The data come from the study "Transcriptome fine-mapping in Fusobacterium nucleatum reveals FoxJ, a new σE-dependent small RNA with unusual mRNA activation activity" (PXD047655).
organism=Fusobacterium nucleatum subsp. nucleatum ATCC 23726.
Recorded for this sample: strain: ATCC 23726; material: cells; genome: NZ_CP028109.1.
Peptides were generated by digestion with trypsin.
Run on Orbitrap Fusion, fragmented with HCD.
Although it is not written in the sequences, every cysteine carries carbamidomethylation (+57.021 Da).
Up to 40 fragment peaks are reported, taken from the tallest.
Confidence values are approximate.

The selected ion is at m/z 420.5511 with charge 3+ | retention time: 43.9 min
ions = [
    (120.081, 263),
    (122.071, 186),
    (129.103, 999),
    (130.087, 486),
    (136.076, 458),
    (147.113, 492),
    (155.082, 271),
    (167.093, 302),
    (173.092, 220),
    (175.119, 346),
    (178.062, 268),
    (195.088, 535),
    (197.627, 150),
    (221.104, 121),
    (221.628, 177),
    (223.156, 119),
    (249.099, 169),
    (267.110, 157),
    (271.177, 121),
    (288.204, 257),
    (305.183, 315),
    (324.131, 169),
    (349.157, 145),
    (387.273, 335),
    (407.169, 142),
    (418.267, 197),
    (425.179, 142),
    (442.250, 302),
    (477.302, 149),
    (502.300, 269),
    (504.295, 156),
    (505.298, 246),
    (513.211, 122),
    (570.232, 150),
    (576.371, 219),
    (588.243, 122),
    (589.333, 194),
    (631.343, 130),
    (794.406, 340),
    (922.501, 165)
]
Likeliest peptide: AEHKYEDVLR (confident)
PTMs: none; Formula: C55H86N16O18; Mass error: +0.7 ppm; Bonds covered: 7 of 9; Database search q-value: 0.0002; Neutral mass: 1258.631 Da; Residues the ladder does not order: A1-H3
Peak labels: 136.076 (immonium Y), 173.092 (a(2)), 175.119 (y(1)), 271.177 (y(2)-NH3), 288.204 (y(2)), 387.273 (y(3)), 502.300 (y(4)), 631.343 (y(5)), 794.406 (y(6)), 922.501 (y(7))
Probably co-isolated: GHETYHIIGTK/3 at m/z 419.22, with 147.113 (y(1)), 195.088 (b(2)), 305.183 (y(3)), 324.131 (b(3)), 418.267 (y(4)), 425.179 (b(4)), 588.243 (b(5))